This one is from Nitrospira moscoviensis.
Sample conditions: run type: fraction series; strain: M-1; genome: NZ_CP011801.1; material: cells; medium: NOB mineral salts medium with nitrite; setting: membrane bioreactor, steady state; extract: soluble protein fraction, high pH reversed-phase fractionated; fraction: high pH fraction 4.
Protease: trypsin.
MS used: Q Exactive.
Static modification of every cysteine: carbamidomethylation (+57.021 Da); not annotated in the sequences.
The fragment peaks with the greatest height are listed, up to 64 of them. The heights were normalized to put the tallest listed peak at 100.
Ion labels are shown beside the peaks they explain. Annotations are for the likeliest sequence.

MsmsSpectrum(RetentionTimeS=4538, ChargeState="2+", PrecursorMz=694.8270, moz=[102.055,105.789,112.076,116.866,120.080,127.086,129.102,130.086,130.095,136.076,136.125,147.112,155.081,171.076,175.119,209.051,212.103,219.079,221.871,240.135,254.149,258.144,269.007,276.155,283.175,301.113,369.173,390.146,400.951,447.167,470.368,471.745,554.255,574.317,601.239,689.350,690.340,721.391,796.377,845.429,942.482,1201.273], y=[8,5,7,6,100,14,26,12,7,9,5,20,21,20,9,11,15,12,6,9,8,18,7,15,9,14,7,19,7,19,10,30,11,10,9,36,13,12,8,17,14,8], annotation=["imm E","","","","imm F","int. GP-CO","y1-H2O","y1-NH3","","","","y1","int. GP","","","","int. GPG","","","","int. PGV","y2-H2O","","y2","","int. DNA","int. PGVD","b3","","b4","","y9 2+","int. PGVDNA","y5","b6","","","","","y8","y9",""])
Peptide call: [Gln->pyro-Glu]-QMFGPGVDNAIEK [high]
PTMs: cyclisation to pyroglutamate on the N-terminus; Chemical formula: C61H93N15O20S; Mass error: -3.4 ppm; Explained intensity: 65%; Order not shown by the fragments: Q1-F3, V7-D8, N9-I11